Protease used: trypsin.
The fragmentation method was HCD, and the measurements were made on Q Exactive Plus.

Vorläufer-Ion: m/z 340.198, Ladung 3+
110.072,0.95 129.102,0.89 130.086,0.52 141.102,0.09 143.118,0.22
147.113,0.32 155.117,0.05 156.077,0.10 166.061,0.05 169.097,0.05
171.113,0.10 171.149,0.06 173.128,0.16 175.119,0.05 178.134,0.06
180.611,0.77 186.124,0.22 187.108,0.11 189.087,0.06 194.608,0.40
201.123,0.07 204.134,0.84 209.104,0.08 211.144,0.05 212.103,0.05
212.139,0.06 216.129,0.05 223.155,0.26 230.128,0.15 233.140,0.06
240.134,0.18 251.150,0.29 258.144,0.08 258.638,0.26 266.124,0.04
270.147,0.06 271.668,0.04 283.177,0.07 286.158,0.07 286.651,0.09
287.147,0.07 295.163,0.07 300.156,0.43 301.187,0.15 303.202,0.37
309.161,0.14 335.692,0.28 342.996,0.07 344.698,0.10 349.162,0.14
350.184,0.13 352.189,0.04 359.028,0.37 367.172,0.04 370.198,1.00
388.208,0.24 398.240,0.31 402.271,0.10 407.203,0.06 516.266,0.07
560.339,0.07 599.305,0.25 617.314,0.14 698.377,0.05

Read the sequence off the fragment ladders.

From precursor m/z 340.198 and charge 3+, the neutral mass comes to 1017.572 Da.

From the C-terminus, the y series, with water plus one proton (19.018) as its origin:
y1 147.113: +128.095 = K
y2 204.134: +57.021 = G
y3 303.202: +99.068 = V
y4 402.271: +99.069 = V
y6 560.339: +158.068 = possibly A + S, or G + T (order not shown)
From the end of the y ladder to the whole peptide (MH+): 458.24 = an unread stretch

b series, read from the N-terminus, beginning at a proton (1.007):
b2 251.150: +250.143 = possibly H + L/I (order not shown)
b3 388.208: +137.058 = H
b? 516.266: +128.058 = possibly Q, or A + G (order not shown)
b? 617.314: +101.048 = T

Between the cleavages of b 388.208 and y 560.339, by the precursor mass: 71.04 = A
Between the cleavages of b 516.266 and y 560.339, by the precursor mass: 57.02 = G

Result: [250.143]HAGTVVGK, incomplete where a mass is shown.

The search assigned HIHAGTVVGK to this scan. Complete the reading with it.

Gap 250.143 -> HI (250.143)
Its calculated mass is 1017.572 Da, and the precursor gives 1017.572.

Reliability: confident, 99%
What each peak is: 370.198 b3-H2O+, 110.072 immonium H, 129.102 y1-H2O+, 204.134 y2+, 130.086 y1-NH3+, 300.156 b6-H2O++, 194.608 b3++, 303.202 y3+, 147.113 y1+, 251.150 b2+, 258.638 b5++, 223.155 a2+, 599.305 b6-H2O+, 388.208 b3+, 186.124 y2-H2O+, 240.134 int(GTV-H2O), 173.128 int(TV-CO), 230.128 b4++, 617.314 b6+, 309.161 b6++, 187.108 y2-NH3+, 402.271 y4+, 209.104 int(HA), 258.144 int(GTV), 516.266 b5+, 560.339 y6+, 201.123 int(TV), 233.140 b2-H2O+, 698.377 b7-H2O+, 266.124 int(HAG), 271.668 y6-H2O++, 367.172 int(HAGT)